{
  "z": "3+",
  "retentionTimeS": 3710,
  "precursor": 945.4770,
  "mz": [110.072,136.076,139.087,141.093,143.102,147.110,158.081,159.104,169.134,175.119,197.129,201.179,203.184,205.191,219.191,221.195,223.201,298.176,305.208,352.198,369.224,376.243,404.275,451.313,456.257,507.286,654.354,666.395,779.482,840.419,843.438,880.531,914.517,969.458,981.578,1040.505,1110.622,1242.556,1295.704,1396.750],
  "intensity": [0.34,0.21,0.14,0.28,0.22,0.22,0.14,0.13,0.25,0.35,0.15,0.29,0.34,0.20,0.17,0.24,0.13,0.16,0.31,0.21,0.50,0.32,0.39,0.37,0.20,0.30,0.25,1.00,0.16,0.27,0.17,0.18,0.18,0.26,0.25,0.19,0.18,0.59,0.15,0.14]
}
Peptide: [iTRAQ8plex]-AMFGEEASDPVTGQETTLPLSPPR
Match probability: 0.99
PTMs: an iTRAQ 8-plex tag on the N-terminus | Chemical formula: C116[13C]7H196N31[15N]O42S | Calculated mass: 2833.4111 Da | Explained intensity: 57% | Cleavages seen: 17 of 23 | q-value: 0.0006 | Neutral mass: 2833.409 Da
Matched peaks: 169.134 (internal-PV-28), 175.119 (y1), 197.129 (internal-PV), 298.176 (internal-PVT), 352.198 (y3-17), 369.224 (y3), 376.243 (b1), 456.257 (y4), 507.286 (b2), 654.354 (b3), 666.395 (y6), 779.482 (y7), 840.419 (b5), 880.531 (y8), 969.458 (b6), 981.578 (y9), 1040.505 (b7), 1110.622 (y10), 1242.556 (b9), 1295.704 (y12), 1396.750 (y13)

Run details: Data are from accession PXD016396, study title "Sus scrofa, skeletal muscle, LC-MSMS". The specimen is from Sus scrofa domesticus. Proteins were digested with trypsin. Tandem mass spectra were obtained on Orbitrap Fusion by means of HCD fragmentation.